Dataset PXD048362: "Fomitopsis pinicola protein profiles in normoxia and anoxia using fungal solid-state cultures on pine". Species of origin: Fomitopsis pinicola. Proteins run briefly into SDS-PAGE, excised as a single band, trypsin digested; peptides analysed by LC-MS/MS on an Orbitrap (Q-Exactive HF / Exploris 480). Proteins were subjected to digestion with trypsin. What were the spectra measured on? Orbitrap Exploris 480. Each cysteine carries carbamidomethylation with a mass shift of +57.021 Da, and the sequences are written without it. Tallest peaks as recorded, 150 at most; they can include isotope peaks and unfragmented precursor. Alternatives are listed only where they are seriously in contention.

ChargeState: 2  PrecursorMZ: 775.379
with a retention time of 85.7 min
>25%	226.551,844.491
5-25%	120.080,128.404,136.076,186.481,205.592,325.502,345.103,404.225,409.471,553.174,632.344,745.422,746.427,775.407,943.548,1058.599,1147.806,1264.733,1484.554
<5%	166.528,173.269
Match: DNDFDVVLIDTAGR
Estimated probability: 99%
Modifications: none; Calculated monoisotopic mass: 1548.7420 Da; Cleavages seen: 7 of 13; Precursor neutral mass: 1548.743 Da
Fragment matches:
F immonium	120.080
b3	345.103
y4	404.225
y6	632.344
y7	745.422
y7+i	746.427
y8	844.491
y9	943.548
y10	1058.599